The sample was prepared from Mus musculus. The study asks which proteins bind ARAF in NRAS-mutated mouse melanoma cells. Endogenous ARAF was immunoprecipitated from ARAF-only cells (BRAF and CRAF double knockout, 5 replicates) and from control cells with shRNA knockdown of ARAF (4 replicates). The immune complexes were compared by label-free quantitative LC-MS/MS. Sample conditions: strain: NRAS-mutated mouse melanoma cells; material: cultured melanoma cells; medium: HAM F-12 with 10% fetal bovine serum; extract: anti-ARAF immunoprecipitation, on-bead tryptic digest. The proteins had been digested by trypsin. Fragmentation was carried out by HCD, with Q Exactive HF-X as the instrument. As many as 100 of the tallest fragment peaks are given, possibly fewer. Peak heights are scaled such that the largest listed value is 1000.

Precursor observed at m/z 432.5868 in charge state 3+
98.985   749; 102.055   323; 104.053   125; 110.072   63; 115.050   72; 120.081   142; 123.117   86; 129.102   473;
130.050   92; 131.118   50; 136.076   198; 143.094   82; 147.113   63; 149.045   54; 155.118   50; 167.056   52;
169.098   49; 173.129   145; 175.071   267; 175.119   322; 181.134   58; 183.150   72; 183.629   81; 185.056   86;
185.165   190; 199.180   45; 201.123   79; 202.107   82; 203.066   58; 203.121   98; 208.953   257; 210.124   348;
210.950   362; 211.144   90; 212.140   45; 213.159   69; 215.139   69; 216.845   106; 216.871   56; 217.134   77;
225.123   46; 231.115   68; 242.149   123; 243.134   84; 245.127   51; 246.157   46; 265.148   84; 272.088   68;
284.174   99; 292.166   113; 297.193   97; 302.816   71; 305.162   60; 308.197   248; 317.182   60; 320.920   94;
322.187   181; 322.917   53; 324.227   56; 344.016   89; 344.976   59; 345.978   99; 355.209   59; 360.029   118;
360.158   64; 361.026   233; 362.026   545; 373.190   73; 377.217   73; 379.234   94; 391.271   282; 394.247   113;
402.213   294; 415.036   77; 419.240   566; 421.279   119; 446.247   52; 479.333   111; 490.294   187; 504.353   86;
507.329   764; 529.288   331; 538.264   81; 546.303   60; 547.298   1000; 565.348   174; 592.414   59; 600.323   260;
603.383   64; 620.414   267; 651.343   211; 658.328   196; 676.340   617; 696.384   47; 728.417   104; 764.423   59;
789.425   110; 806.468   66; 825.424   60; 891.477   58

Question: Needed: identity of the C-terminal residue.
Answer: Residue: arginine (R).

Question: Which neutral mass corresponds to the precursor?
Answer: 1294.739 Da; that is (m/z − 1.00728) times 3.

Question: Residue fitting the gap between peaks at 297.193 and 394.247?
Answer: Measured gap 97.054 versus residue mass 97.053: a match to proline (P).

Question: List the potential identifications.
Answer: KAPPLLEGAPFR
ID confidence: high

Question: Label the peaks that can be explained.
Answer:
mz,ion
102.055,imm. E
120.081,imm. F
175.119,y1
210.124,y3²⁺
297.193,b3
305.162,y2-NH3
308.197,int PPL
322.187,y2
324.227,int PLL
377.217,b4-NH3
379.234,int APPL
394.247,b4
402.213,y3-NH3
419.240,y3
421.279,int PPLL
479.333,a5
507.329,b5
547.298,y5
592.414,a6
603.383,b6-NH3
620.414,b6
658.328,y6-H2O
676.340,y6
789.425,y7
Apparently also in the isolation window: LQMVEMPLAHK [z=3] - y1 147.113, b2 242.149, y2 284.174, y3 355.209, b3 373.190, y5 565.348, y6 696.384, y7 825.424